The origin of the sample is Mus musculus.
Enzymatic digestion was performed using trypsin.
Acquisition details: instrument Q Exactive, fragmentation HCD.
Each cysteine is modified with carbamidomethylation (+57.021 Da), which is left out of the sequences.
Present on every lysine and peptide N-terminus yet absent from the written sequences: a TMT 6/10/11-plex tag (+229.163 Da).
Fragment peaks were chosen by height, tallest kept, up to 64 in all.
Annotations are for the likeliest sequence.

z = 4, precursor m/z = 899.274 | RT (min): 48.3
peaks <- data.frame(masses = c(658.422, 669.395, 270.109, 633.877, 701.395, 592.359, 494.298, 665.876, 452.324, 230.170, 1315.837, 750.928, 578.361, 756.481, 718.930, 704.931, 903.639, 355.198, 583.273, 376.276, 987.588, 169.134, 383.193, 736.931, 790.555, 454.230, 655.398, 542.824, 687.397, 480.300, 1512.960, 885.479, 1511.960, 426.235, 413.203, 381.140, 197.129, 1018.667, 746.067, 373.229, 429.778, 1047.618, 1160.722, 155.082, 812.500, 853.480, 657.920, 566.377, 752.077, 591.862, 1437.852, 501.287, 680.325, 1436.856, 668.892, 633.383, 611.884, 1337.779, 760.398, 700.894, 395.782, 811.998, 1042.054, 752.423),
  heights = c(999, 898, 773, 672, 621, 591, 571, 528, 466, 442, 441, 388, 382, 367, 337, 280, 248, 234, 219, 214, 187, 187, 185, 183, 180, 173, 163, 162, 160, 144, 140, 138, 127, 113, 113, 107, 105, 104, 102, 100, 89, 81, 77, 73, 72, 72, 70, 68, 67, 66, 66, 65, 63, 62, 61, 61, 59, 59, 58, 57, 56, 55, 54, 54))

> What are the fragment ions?
376.276 [y1]; 790.555 [y3]; 395.782 [y3++]; 903.639 [y4]; 452.324 [y4++]; 1018.667 [y5]; 566.377 [y6++]; 1315.837 [y8]; 658.422 [y8++]; 1511.960 [y10]; 756.481 [y10++]; 1047.618 [y16++]; 373.229 [b1]; 501.287 [b2]; 429.778 [b3++]; 987.588 [b4]; 494.298 [b4++]; 542.824 [b5++]; 592.359 [b6++]; 665.876 [b7++]; 701.395 [b8++]; 750.928 [b9++]; 885.479 [b12++]; 1042.054 [b15++]; 811.998 [y11-H2O++]; 1337.779 [b8-CH4SO]; 1436.856 [b9-CH4SO]; 155.082 [internal PG]; 169.134 [internal PV-CO]; 197.129 [internal PV]; 270.109 [internal PGD]; 383.193 [internal PGDL]; 413.203 [internal PSLD]; 454.230 [internal PGDLA]; 583.273 [internal PGDLAE]; 230.170 [whole tag]; 812.500 [y11-H2O++ iso1]; 1437.852 [b9-CH4SO iso1]; 1512.960 [y10 iso1]

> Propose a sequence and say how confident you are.
E[+14.0157]QKEPVM[+15.9949]AVPGDLAEPVPSLDLGKK [0.90]

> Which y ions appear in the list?
y1, y3, y4, y5, y6, y8, y10 and y16.

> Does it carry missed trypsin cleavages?
The number of missed sites is 2: after K3 and K24.